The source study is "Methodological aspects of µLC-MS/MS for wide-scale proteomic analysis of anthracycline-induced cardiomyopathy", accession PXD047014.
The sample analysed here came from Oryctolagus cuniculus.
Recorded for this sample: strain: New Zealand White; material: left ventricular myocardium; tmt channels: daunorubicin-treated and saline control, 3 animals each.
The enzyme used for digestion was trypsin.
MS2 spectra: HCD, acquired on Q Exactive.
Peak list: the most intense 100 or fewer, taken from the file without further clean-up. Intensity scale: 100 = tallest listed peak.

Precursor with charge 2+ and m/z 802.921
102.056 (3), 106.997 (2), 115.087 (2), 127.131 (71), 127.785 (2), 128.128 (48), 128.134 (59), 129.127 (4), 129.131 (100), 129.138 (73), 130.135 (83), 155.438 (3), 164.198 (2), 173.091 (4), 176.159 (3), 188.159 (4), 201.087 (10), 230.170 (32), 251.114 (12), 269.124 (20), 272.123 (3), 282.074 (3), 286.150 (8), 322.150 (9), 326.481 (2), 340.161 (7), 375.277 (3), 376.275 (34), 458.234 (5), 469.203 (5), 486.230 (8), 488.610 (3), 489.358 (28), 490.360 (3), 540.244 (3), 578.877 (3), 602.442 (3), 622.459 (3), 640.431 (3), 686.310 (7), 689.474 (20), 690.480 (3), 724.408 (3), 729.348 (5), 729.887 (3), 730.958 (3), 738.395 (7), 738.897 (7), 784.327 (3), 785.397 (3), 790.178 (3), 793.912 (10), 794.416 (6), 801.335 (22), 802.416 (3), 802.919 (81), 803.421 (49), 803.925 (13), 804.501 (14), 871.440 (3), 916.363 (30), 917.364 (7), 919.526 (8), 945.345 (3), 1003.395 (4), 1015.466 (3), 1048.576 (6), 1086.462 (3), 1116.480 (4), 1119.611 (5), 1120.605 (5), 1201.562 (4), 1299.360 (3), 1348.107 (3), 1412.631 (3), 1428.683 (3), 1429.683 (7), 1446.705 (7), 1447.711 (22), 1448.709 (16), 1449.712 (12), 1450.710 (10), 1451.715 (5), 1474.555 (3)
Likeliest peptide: ERAEAEDDSILK(tmt)
Assignment confidence: very high, 99%
Next best: none found
Mods: a TMT 6/10/11-plex tag on K12
Molecular formula: C64[13C]4H114N17[15N]O26
Theoretical neutral mass: 1603.8256 Da
Matched intensity: 80%
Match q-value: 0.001
Protein match: ATP synthase F(0) complex subunit e, mitochondrial (LOC108178113, G1U6B4)
Location: 60-71
Protein's organism: Oryctolagus cuniculus
Observed mass: 1603.827 Da
Interpreted peaks: 102.056 a1 | 127.131 reporter | 128.128 reporter | 128.134 reporter | 129.127 reporter | 129.131 reporter | 129.138 reporter | 130.135 reporter | 173.091 internal AE-CO | 201.087 internal AE | 230.170 whole tag | 269.124 b2-NH3 | 272.123 internal AEA | 286.150 b2 | 340.161 b3-NH3 | 376.275 y1 | 458.234 a4 | 469.203 b4-NH3 | 486.230 b4 | 489.358 y2 | 490.360 y2 iso1 | 540.244 b5-NH3 | 602.442 y3 | 686.310 b6 | 689.474 y4 | 690.480 y4 iso1 | 729.887 y11-NH3(2+) | 738.395 y11(2+) | 738.897 y11(2+) iso1 | 793.912 precursor-H2O(2+) | 794.416 precursor-H2O(2+) iso1 | 802.919 precursor(2+) | 803.421 precursor(2+) iso1 | 803.925 precursor(2+) iso2 | 916.363 b8 | 917.364 b8 iso1 | 919.526 y6 | 1003.395 b9 | 1048.576 y7 | 1116.480 b10 | 1119.611 y8 | 1120.605 y8 iso1